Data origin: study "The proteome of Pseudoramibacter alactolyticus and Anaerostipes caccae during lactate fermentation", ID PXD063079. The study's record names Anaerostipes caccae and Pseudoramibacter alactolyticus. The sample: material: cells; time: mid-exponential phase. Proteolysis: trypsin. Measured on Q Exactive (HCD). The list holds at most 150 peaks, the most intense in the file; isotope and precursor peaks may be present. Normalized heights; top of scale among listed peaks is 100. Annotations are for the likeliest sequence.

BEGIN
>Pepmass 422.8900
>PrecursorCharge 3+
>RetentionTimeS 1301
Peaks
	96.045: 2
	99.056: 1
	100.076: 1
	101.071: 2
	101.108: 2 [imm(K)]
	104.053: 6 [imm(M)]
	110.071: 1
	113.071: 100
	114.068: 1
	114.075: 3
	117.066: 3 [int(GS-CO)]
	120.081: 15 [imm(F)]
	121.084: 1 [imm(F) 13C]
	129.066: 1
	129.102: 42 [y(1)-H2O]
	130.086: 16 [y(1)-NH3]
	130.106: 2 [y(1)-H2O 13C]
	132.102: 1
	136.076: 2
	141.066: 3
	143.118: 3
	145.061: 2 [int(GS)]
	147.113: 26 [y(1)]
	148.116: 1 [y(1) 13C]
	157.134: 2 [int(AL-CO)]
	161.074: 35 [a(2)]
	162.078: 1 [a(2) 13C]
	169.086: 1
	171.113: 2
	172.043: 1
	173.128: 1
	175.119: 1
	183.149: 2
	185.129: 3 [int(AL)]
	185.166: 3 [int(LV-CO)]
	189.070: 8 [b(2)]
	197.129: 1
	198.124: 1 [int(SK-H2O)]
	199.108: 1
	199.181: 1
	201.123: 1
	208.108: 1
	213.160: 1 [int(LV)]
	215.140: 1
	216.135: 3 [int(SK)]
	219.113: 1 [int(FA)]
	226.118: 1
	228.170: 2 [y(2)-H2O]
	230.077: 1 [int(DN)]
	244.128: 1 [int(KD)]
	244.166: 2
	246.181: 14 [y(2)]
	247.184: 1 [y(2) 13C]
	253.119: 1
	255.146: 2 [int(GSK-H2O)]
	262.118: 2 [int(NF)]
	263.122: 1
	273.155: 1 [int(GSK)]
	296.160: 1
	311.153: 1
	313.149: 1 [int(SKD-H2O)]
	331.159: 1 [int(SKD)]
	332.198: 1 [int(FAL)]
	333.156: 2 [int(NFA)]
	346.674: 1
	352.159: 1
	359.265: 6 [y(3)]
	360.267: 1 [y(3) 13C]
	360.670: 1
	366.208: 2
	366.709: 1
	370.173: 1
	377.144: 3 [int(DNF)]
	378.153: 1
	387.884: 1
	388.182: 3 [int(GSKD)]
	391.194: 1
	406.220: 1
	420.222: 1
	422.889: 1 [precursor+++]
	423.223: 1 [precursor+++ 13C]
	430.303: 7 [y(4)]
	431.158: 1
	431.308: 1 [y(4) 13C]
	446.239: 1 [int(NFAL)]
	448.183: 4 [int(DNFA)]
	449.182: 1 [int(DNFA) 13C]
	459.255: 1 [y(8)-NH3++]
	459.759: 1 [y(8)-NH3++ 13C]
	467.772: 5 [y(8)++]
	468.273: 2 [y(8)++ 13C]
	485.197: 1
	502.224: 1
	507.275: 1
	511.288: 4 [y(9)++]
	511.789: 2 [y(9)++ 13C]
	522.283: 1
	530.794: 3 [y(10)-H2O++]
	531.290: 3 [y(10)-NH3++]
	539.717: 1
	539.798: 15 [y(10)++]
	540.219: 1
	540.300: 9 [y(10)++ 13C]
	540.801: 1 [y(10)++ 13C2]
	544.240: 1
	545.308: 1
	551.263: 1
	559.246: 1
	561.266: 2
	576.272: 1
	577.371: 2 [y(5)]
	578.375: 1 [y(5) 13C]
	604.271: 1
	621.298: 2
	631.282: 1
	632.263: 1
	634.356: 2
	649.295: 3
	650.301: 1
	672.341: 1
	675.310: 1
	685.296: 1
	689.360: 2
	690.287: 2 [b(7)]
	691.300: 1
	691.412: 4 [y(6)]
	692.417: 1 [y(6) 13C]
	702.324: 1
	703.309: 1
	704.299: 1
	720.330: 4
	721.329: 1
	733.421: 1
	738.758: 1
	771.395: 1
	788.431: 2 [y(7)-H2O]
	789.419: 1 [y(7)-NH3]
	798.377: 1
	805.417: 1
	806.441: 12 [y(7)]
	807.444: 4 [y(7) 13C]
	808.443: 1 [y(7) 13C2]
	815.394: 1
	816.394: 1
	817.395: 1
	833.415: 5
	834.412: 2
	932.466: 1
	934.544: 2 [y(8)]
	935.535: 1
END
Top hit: GMGSKDNFALVK
Reliability: 99%
Mods: none
Monoisotopic mass: 1265.6438 Da
Precursor mass error: +3.4 ppm
Explained intensity: 61%
Bond coverage: 10 of 11
Species: Anaerostipes caccae
Neutral mass: 1265.648 Da
Order not shown by the fragments: G1-M2